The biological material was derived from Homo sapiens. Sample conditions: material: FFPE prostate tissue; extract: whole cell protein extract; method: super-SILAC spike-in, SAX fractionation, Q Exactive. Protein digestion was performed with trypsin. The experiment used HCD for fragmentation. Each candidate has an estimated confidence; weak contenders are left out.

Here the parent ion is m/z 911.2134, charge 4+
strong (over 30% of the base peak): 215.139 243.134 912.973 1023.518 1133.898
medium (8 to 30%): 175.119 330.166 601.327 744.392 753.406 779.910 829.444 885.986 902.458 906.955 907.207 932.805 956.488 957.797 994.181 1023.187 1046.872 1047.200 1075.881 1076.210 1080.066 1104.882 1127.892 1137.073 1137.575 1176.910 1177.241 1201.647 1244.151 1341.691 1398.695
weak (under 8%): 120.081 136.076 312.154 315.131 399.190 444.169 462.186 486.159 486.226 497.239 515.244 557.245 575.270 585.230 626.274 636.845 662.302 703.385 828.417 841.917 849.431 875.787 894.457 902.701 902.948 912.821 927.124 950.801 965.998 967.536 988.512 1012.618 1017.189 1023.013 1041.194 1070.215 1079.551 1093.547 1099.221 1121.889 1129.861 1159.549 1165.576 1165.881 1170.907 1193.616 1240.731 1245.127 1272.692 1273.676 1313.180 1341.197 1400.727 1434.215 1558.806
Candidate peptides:
1. IESSSASLAN(deam)GHTLDLNC(cam)LVASQAPHTITWYKR (confidence 0.80)
2. IESSSASLANGHTLDLNC(cam)LVASQAPHTITWYKR isolated at M+1 (confidence 0.10)
3. IESSSASLANGHTLDLN(deam)C(cam)LVASQAPHTITWYKR (confidence 0.05)
Observed mass: 3640.824 Da
Interpreted peaks, taking the likeliest candidate:
mz,ion
136.076,imm. Y
175.119,y1
215.139,a2
243.134,b2
312.154,b3-H2O
330.166,b3
399.190,b4-H2O
486.226,b5-H2O
575.270,b6
601.327,y9²⁺
636.845,y10²⁺
662.302,b7
744.392,y12²⁺
753.406,y5
779.910,y13²⁺
828.417,b9-H2O
829.444,y14²⁺
885.986,y15²⁺
894.457,y23³⁺
906.955,prec-NH3⁴⁺
907.207,prec-NH3⁴⁺+i
932.805,y24³⁺
956.488,y25³⁺
965.998,y16²⁺
967.536,y7
994.181,y26³⁺
1023.013,y17²⁺
1023.187,y27³⁺
1023.518,y27³⁺+i
1046.872,y28³⁺
1047.200,y28³⁺+i
1075.881,y29³⁺
1076.210,y29³⁺+i
1079.551,y18²⁺
1104.882,y30³⁺
1133.898,y31³⁺
1137.073,y19²⁺
1137.575,y19²⁺+i
1176.910,y32³⁺
1177.241,y32³⁺+i
1193.616,y20²⁺
1201.647,y9
1244.151,y21²⁺
1272.692,y10
1341.197,y23²⁺
1341.691,y23²⁺+i
1398.695,y24²⁺
1400.727,y11
1434.215,y25²⁺
1558.806,y13